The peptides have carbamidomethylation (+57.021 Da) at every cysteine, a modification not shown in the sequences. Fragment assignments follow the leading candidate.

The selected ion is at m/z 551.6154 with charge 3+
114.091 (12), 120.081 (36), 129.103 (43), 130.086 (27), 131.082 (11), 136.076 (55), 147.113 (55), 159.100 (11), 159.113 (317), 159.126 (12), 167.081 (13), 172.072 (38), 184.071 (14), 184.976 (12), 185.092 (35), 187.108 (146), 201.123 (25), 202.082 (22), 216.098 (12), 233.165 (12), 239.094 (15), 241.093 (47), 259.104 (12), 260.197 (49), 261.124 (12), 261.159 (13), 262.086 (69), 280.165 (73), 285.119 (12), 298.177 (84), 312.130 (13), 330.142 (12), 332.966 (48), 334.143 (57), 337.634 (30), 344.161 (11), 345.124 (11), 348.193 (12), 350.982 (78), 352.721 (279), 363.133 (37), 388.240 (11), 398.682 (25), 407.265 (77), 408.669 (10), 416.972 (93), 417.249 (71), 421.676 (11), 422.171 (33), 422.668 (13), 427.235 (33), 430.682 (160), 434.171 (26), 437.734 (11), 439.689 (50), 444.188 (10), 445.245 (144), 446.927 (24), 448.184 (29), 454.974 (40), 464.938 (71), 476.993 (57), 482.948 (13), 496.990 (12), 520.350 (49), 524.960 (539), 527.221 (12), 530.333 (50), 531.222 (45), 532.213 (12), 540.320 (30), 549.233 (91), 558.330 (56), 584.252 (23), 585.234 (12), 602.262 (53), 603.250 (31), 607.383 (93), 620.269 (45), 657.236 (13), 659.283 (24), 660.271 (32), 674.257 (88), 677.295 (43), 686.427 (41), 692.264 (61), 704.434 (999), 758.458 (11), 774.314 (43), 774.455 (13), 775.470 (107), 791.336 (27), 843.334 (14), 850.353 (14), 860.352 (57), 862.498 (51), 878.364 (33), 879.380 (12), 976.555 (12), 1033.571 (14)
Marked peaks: 704.434 -> y(6) | 159.113 -> a(2) | 352.721 -> y(6)++ | 187.108 -> b(2) | 445.245 -> int(PSLF) | 775.470 -> y(7) | 607.383 -> y(5) | 549.233 -> b(5) | 298.177 -> int(PSL) | 407.265 -> y(3) | 280.165 -> int(PSL-H2O) | 262.086 -> int(M(+15.99)N) | 860.352 -> b(9)-H2O | 334.143 -> b(3) | 558.330 -> int(PSLFL) | 147.113 -> y(1) | 602.262 -> b(6)-H2O | 862.498 -> y(8) | 520.350 -> y(4) | 260.197 -> y(2) | 241.093 -> int(GNS-H2O) | 531.222 -> b(5)-H2O | 620.269 -> b(6) | 129.103 -> y(1)-H2O | 774.314 -> b(8)-NH3 | 677.295 -> b(7) | 686.427 -> y(6)-H2O | 172.072 -> int(GN) | 363.133 -> int(M(+15.99)NT) | 120.081 -> imm(F) | 185.092 -> int(PS) | 878.364 -> b(9) | 660.271 -> b(7)-NH3 | 603.250 -> b(6)-NH3 | 448.184 -> b(4) | 130.086 -> y(1)-NH3 | 791.336 -> b(8) | 434.171 -> int(M(+15.99)NTA) | 201.123 -> int(SL) | 659.283 -> b(7)-H2O | 202.082 -> int(NS) | 1033.571 -> y(10) | 184.071 -> int(NS-H2O) | 167.081 -> int(PS-H2O) | 261.159 -> int(LF) | 330.142 -> int(AGNS) | 532.213 -> b(5)-NH3 | 216.098 -> int(NT) | 233.165 -> int(LF-CO) | 348.193 -> int(SLF) | 976.555 -> y(9) | 259.104 -> int(GNS) | 388.240 -> y(7)++ | 345.124 -> int(M(+15.99)NT-H2O)
Interpretation: SVM(+15.99)NTAGNSAPSLFLK, probability 99%
Modified residues: oxidation on M3
Calculated mass: 1651.8240 Da
Explained intensity: 66%
Neutral mass: 1651.824 Da

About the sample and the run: Derived from Homo sapiens. The digesting enzyme was trypsin. Ions fragmented via HCD.